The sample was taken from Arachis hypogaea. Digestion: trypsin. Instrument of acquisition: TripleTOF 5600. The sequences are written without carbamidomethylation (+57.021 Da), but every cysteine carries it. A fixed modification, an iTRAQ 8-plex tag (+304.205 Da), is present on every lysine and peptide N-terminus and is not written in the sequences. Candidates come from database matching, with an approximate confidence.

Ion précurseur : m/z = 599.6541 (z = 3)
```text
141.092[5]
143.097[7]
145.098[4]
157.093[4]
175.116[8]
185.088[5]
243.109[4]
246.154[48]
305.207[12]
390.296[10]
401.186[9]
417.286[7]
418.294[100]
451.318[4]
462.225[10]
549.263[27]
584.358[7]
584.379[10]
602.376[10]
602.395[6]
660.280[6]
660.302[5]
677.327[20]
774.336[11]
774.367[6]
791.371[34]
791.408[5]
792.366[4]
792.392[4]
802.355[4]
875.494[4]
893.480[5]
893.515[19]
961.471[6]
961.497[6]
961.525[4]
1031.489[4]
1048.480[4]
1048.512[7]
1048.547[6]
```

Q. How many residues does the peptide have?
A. Residue count: 14.

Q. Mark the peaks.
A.
175.116 → y1
246.154 → y2
462.225 → y4
549.263 → y5
677.327 → y6
791.371 → y7
961.471 → y9
1048.512 → y10
418.294 → b1
602.376 → b3
893.515 → b6
660.302 → y6-NH3
774.336 → y7-NH3
1031.489 → y10-NH3
584.379 → b3-H2O
875.494 → b6-H2O
390.296 → a1
243.109 → internal NQ

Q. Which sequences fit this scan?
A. {"IPSFSGLNQSTDAR": 0.99}

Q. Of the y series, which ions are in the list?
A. y1, y2, y4, y5, y6, y7, y9 and y10.